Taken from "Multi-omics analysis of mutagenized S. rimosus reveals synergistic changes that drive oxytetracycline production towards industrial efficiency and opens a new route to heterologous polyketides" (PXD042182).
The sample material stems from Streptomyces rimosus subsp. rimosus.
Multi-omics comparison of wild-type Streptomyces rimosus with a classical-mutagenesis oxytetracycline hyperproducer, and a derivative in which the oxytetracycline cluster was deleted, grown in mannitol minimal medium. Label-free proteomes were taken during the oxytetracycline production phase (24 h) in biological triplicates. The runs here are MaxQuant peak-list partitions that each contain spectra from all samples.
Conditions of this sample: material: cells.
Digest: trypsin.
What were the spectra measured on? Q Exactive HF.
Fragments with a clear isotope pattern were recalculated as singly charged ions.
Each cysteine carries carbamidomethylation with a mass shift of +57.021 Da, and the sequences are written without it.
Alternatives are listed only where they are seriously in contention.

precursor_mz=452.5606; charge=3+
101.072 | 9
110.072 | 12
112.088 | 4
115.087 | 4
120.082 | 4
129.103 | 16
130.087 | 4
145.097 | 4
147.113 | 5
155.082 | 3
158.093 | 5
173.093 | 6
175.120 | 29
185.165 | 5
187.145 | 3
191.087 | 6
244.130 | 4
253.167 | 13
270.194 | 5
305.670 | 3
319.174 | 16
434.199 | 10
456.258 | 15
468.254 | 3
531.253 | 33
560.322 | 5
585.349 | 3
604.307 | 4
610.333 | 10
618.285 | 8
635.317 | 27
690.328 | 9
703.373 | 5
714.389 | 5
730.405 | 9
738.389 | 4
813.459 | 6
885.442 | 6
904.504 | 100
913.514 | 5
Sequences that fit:
1. GRLEPGQSPDGSR 99%
Formula: C54H90N20O21
Explained intensity: 34%
Source protein: NAD(P)H dehydrogenase (Quinone) (lpdA, A0ABY3Z1J6)
Location: 149-161
Protein's organism: Streptomyces rimosus
Order not fixed by the main ion series: G1-E4, P5-G6, G11-S12
Fragment ions: Imm-Q 101.072, Imm-R-17 112.088, y1-17 158.093, y1 175.120, b6^2 305.670, y3 319.174, y4 434.199, b4 456.258, y5 531.253, b6 610.333, y6 618.285, b7 738.389